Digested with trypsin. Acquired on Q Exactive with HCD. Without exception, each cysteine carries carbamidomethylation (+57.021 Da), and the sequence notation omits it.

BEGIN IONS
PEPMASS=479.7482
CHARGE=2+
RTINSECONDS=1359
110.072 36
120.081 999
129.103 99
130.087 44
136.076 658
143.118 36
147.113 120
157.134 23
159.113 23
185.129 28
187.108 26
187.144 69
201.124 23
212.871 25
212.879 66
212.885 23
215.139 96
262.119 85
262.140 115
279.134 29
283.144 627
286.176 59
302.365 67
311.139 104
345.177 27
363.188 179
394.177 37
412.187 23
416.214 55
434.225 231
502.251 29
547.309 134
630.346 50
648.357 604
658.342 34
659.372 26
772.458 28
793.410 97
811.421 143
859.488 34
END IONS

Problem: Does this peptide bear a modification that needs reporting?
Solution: No, none to report.

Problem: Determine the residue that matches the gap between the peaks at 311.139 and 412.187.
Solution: Measured gap 101.048 versus residue mass 101.048: a match to threonine (T).

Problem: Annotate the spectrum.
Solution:
  147.113 y1 +K
  262.140 y2 +D
  363.188 y3 +T
  434.225 y4 +A
  547.309 y5 +L
  648.357 y6 +T
  811.421 y7 +Y
  311.139 b2 +FY
  412.187 b3 +T
  129.103 y1-H2O
  130.087 y1-NH3
  345.177 y3-H2O
  416.214 y4-H2O
  630.346 y6-H2O
  793.410 y7-H2O
  394.177 b3-H2O
  283.144 a2
  157.134 internal-LA-CO
  185.129 internal-LA
  187.144 internal-TL-CO
  215.139 internal-TL
  286.176 internal-TLA
  120.081 immonium F
  136.076 immonium Y

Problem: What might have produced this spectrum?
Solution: FYTLATDK
Certainty: very high

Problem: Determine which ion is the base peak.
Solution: At m/z 120.081: immonium F, corresponding to the immonium ion of phenylalanine.

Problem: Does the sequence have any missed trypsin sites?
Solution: None were missed.